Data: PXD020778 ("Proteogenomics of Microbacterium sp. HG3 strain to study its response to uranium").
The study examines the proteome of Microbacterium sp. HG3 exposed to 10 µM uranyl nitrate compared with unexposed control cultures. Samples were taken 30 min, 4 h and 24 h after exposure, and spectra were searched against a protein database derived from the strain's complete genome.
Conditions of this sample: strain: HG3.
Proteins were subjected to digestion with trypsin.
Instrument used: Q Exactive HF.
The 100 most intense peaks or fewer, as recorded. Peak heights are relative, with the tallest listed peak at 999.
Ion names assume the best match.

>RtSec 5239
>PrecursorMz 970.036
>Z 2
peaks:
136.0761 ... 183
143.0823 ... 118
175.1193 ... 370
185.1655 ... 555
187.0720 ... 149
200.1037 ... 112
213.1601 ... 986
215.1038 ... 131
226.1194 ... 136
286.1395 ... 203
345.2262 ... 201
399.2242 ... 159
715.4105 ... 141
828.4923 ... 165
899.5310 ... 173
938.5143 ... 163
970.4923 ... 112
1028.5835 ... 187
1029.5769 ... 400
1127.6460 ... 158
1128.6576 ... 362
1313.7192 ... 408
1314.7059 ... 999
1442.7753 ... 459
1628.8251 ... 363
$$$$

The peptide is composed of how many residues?
Peptide length = 18 residues.

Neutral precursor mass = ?
Using (m/z − 1.00728) × 2, the mass is 1938.057 Da.

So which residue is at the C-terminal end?
It is arginine (R).

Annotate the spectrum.
175.12	y1 +R
345.23	y3 +GI
715.41	y6 +QLE
828.49	y7 +L
899.53	y8 +A
1028.58	y9 +E
1127.65	y10 +V
1313.72	y12 +GE
213.16	b2 +VL
185.17	a2
187.07	int DA
200.10	int AQ
215.10	int VD
286.14	int VDA
399.22	int LVDA

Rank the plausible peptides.
VLVDAQGEVEALQLEGIR
How sure: 90%

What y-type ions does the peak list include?
y1, y3, y6, y7, y8, y9, y10 and y12.

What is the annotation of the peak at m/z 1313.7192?
m/z 1313.7192 = y12; the last 12 residues (GEVEALQLEGIR), charge 1+.

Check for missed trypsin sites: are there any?
None present.

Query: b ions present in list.
b2.